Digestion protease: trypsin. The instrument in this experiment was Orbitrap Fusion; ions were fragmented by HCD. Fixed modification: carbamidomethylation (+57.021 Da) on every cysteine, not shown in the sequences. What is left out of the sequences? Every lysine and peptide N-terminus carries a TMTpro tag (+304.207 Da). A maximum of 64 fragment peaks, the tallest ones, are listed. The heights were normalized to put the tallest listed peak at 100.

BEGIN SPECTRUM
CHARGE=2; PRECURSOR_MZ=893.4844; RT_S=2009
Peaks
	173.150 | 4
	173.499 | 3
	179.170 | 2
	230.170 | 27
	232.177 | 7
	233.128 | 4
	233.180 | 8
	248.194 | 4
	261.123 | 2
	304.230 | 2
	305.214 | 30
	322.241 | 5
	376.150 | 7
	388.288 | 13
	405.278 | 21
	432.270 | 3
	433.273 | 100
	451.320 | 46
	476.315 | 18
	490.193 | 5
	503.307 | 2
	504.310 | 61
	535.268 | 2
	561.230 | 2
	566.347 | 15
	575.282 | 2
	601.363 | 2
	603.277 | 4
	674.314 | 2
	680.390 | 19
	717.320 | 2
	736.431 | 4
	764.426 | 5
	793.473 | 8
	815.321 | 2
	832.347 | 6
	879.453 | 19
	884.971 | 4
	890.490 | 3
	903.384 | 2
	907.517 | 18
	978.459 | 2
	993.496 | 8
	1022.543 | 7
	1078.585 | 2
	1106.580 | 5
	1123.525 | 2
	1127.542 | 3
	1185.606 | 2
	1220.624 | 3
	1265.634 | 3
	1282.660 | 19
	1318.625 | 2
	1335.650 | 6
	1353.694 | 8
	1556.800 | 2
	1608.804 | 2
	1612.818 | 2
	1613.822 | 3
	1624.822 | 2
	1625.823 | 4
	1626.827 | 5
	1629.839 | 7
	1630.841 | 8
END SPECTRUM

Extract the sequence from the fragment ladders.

The uncharged mass of the precursor at m/z 893.4844 (2+) is 1784.954 Da.

y series, reading in from the C-terminus, initial value water plus a proton (19.018):
y1 451.320: +432.302 = K(+304.21)
y2 566.347: +115.027 = D
y3 680.390: +114.043 = N
y4 793.473: +113.083 = L/I
y5 907.517: +114.044 = N
y6 1022.543: +115.026 = D
y7 1185.606: +163.063 = Y
y8 1282.660: +97.054 = P
y9 1353.694: +71.034 = A
From the final y ion to the full peptide (MH+): 432.27 = Q with the terminal +304.21

The b series goes from the N-terminus, and its starting value is a proton (1.007):
b1 433.273: +432.266 = Q with the terminal +304.21
b2 504.310: +71.037 = A
b3 601.363: +97.053 = P
b4 764.426: +163.063 = Y
b5 879.453: +115.027 = D
b6 993.496: +114.043 = N
b7 1106.580: +113.084 = L/I
b8 1220.624: +114.044 = N
b9 1335.650: +115.026 = D
Taking water and the last b ion from MH+ leaves 432.30 = K(+304.21)

Matched to QAPYDNLNDK, 1784.955 Da calc. The mass differences alone cannot distinguish L from I.

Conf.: 0.99
Annotated peaks: 233.128: int(PY-28) | 261.123: int(PY) | 305.214: tag ion | 376.150: int(PYD) | 405.278: a1 | 433.273: b1 | 451.320: y1 | 476.315: a2 | 490.193: int(PYDN) | 504.310: b2 | 566.347: y2 | 601.363: b3 | 603.277: int(PYDNL) | 680.390: y3 | 717.320: int(PYDNLN) | 736.431: a4 | 764.426: b4 | 793.473: y4 | 879.453: b5 | 884.971: prec-17(2+) | 890.490: y5-17 | 907.517: y5 | 993.496: b6 | 1022.543: y6 | 1078.585: a7 | 1106.580: b7 | 1185.606: y7 | 1220.624: b8 | 1265.634: y8-17 | 1282.660: y8 | 1318.625: b9-17 | 1335.650: b9 | 1353.694: y9